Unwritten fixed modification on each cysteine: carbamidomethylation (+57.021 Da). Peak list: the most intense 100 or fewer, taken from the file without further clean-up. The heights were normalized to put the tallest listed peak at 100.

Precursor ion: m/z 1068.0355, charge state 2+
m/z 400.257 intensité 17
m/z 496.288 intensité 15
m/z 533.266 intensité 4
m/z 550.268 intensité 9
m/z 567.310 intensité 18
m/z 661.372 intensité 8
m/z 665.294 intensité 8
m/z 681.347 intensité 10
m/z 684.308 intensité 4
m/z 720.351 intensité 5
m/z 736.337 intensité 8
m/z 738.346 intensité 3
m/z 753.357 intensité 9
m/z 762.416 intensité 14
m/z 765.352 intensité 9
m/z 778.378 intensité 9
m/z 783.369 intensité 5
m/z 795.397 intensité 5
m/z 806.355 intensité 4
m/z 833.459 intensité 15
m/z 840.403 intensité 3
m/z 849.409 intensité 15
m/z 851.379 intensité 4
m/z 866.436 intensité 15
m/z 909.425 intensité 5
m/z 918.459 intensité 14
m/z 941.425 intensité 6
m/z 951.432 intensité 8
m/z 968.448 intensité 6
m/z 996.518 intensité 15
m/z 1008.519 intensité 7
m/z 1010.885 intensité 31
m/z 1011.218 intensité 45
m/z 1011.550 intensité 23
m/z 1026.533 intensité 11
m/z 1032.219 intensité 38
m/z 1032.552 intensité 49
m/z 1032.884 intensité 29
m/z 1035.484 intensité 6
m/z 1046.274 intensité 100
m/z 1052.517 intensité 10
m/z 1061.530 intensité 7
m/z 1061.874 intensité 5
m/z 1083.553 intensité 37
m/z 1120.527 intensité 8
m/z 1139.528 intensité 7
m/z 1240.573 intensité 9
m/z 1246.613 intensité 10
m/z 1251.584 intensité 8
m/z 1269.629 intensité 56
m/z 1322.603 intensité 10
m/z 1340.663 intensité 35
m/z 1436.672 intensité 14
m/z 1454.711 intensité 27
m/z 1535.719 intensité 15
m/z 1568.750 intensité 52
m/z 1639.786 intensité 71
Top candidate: LADPVANNAWSYATNFVPGK
Estimated probability: 0.99
Mass error: +3.8 ppm; Explained intensity: 45%; Peptide ends: one end was not made by the enzyme
What each peak is: 400.26 -> y4; 533.27 -> y10-H2O++; 567.31 -> b6; 661.37 -> y6; 762.42 -> y7; 778.38 -> b8-NH3; 795.40 -> b8; 833.46 -> y8; 849.41 -> b9-NH3; 866.44 -> b9; 918.46 -> y17++; 996.52 -> y9; 1035.48 -> b10-NH3; 1052.52 -> b10; 1083.55 -> y10; 1269.63 -> y11; 1340.66 -> y12; 1454.71 -> y13; 1568.75 -> y14; 1639.79 -> y15

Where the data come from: Organism of origin: Arabidopsis thaliana. Peptides were generated by digestion with trypsin. Instrument of acquisition: Q Exactive.